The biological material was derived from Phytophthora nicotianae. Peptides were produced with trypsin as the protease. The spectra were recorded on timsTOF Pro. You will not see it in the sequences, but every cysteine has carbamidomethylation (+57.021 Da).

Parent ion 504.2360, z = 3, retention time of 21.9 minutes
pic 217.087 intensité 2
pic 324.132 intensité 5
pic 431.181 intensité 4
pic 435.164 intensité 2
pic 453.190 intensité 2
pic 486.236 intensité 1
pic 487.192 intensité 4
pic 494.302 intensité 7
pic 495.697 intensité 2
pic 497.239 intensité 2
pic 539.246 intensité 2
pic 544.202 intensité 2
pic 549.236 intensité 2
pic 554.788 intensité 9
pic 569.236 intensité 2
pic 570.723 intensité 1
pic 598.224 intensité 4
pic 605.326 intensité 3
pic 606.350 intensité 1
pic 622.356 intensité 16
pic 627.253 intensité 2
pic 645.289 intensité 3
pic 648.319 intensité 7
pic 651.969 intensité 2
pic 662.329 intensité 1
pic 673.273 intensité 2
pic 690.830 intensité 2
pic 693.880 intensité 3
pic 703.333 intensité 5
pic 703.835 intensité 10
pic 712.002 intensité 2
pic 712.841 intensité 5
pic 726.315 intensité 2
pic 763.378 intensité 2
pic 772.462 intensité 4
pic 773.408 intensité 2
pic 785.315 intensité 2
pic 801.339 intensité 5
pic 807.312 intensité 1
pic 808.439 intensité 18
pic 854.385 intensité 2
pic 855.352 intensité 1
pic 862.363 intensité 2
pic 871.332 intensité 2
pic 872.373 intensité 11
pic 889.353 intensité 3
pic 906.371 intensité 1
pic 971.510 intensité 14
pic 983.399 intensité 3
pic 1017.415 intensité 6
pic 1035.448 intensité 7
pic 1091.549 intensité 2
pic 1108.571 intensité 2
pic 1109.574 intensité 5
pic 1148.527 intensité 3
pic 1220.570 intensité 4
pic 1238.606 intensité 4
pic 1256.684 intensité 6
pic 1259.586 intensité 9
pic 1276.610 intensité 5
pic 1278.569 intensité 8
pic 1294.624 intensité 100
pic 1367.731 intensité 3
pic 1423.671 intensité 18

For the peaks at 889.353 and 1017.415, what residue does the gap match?
The residue matching the gap of 128.062 is glutamine (Q), residue mass 128.059.

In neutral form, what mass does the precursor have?
Multiplying (m/z − 1.00728) by 3 gives a neutral mass of 1509.686 Da.

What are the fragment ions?
y4 (494.302); y5 (622.356); y6 (808.439); y7 (971.510); y8 (1108.571); y8++ (554.788); y10 (1294.624); y11 (1423.671); b2 (217.087); b7 (889.353); b8 (1017.415); y5-NH3 (605.326); y8-NH3 (1091.549); y9-NH3 (1220.570); y10-H2O (1276.610); y11-H2O++ (703.333); y11-NH3++ (703.835); b7-H2O (871.332); int(GEH) (324.132)

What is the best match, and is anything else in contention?
SEGEHYWQAYIK
Probability correct: 0.99

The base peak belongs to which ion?
For m/z 1294.624, the assignment is y10: the last 10 residues (GEHYWQAYIK), charge 1+.